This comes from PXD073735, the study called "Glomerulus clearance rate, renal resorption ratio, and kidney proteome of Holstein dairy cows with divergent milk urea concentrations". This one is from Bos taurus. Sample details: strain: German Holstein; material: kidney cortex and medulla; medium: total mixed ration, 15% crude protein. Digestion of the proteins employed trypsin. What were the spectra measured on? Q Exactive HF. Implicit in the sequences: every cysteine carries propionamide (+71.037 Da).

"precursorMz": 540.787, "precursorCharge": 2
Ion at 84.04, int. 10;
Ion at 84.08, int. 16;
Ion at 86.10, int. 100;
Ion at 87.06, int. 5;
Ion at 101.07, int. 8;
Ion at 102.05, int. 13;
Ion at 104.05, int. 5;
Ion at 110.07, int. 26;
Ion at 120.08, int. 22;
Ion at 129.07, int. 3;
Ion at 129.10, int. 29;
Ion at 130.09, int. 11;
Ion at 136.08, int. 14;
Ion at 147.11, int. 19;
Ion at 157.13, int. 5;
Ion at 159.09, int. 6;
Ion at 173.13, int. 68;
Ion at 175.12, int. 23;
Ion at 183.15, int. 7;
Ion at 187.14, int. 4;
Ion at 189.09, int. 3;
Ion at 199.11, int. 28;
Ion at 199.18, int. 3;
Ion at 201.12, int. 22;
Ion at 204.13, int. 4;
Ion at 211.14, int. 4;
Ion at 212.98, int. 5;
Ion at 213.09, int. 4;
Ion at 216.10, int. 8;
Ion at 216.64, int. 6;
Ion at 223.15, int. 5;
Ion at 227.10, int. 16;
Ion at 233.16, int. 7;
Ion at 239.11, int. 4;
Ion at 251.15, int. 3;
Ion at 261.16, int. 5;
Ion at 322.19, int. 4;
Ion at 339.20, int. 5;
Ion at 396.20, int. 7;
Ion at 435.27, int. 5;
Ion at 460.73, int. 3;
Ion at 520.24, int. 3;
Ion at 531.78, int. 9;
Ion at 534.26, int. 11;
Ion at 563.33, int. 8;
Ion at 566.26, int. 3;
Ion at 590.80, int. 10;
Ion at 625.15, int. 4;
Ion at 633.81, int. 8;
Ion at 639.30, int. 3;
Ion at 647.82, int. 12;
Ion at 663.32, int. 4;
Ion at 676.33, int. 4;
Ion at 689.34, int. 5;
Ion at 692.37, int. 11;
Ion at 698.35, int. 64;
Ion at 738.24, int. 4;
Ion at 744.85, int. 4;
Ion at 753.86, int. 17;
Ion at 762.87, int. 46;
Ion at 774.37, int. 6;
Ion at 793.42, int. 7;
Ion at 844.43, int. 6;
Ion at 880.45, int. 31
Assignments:
y(1) +R 175.12
y(2) +F 322.19
y(3) +L 435.27
y(4) +Q 563.33
y(5) +E 692.37
y(6) +T 793.42
y(7) +S 880.45
b(2) +SL 201.12
a(2) 173.13
parent-H2O^2 531.78
Imm-E-H2O 84.04
Imm-L/I 86.10
Imm-Q 101.07
Imm-E 102.05
Imm-F 120.08
Shortlist:
* SLSTEQLFR [99%]
Formula: C47H77N13O16
Calculated monoisotopic mass: 1079.5611 Da
Intensity explained: 41%
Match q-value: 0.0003
Measured neutral mass: 1079.559 Da
Residues whose order the peaks leave open: S1-L2